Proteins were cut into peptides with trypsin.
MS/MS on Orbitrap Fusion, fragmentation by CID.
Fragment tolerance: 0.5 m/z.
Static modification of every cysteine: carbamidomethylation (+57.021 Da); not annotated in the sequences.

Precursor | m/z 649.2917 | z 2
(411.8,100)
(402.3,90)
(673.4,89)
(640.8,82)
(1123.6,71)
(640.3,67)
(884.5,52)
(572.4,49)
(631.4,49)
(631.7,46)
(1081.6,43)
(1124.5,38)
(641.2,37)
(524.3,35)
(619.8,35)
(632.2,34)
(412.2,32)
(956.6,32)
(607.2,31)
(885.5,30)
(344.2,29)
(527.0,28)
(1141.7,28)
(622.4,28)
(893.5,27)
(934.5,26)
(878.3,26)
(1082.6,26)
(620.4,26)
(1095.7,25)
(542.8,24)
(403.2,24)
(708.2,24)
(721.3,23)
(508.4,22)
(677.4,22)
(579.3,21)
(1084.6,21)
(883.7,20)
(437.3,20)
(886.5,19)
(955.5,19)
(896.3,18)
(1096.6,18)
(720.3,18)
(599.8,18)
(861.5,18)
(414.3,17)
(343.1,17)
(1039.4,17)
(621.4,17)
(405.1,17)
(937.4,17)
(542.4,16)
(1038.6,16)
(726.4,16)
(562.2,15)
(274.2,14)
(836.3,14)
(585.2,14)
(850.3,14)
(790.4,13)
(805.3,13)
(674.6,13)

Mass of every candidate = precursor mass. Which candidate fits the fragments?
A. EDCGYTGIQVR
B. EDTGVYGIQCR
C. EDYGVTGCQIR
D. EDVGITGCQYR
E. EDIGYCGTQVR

A, sequence EDCGYTGIQVR. Count the b and y ions that match: 12 for A, 4 for B, 3 for C, 4 for D and 8 for E.

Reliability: 99%
Interpreted peaks:
mz,ion
274.2,y2
402.3,y3
572.4,y5
673.4,y6
893.5,y8
405.1,b3
726.4,b6
896.3,b8
1123.6,b10
708.2,b6-H2O
878.3,b8-H2O
640.8,p-H2O^2
403.2,y3+i
674.6,y6+i
1124.5,b10+i